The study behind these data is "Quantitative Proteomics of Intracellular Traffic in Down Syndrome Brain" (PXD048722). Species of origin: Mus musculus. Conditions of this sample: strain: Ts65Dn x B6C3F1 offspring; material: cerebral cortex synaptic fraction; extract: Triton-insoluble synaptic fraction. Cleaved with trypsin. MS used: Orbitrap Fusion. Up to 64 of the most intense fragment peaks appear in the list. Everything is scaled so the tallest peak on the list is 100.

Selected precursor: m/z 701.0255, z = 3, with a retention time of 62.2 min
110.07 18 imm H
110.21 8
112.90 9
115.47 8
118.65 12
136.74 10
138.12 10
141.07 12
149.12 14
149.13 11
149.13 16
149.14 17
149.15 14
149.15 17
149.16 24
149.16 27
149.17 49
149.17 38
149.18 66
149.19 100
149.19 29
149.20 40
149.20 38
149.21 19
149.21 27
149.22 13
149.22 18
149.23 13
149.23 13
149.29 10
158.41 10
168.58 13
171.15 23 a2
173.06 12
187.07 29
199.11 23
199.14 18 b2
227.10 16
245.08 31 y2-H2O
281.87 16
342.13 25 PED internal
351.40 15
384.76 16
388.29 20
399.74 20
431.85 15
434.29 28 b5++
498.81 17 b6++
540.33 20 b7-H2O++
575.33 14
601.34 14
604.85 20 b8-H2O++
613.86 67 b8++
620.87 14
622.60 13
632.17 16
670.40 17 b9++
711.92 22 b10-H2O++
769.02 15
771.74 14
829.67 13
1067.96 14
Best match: VVVHK[+304.2071]ETEITPEDGED (prob. 0.60); alternatively another sequence or form (prob. 0.40)